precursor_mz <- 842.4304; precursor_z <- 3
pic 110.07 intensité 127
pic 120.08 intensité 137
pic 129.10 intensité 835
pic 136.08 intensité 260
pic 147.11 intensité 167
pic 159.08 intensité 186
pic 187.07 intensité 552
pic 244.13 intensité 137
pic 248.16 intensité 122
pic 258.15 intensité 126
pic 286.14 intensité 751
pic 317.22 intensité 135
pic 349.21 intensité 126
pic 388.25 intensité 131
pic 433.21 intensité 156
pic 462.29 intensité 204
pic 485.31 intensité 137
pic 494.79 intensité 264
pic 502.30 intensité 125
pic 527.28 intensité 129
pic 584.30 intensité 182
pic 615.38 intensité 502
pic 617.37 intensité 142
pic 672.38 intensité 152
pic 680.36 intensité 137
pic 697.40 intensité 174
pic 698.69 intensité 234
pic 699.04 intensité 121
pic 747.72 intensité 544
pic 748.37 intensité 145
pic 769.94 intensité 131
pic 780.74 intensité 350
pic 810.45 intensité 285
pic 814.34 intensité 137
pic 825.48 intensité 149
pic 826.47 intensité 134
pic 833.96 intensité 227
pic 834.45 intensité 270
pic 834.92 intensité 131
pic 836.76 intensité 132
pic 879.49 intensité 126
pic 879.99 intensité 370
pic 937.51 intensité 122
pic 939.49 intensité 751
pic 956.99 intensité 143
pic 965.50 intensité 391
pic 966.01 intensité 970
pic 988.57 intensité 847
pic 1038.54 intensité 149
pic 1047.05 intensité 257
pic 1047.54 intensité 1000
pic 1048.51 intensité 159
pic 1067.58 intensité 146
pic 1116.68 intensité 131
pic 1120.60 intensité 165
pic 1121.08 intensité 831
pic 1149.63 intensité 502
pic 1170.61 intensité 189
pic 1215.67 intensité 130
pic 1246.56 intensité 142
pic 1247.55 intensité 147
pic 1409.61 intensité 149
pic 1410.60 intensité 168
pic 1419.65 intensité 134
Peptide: GEVFYGDHNNLYKPSKVDLTTK
How sure: high, 99%
Also possible: nothing close
Mass error: +3.8 ppm
Matched intensity: 40%
Organism: Cellulophaga lytica
Precursor neutral mass: 2524.269 Da
Order not shown by the fragments: G1-E2, G6-D7, H8-L11, P14-D18
What each peak is:
110.07 → H immonium
120.08 → F immonium
129.10 → y1-H2O
136.08 → Y immonium
147.11 → y1
159.08 → a2
187.07 → b2
248.16 → y2
258.15 → a3
286.14 → b3
349.21 → y3
433.21 → b4
462.29 → y4
494.79 → y9(2+)
502.30 → int LYKP
527.28 → int PSKVD
836.76 → p-NH3(3+)
879.49 → y15(2+)
956.99 → y17-NH3(2+)
965.50 → y17(2+)
988.57 → y9
1047.05 → y18(2+)
1116.68 → y10
1246.56 → b11
1247.55 → b11 M+1
1409.61 → b12
1410.60 → b12 M+1

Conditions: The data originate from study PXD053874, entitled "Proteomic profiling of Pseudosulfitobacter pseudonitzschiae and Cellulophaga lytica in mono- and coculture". Species in the dataset: Cellulophaga lytica and Pseudosulfitobacter pseudonitzschiae. Sample details: material: cells from agar colonies; medium: RMAR agar (1.2% agar). The protein sample was treated with trypsin for digestion. Instrument: Orbitrap Exploris 480; fragmentation: HCD.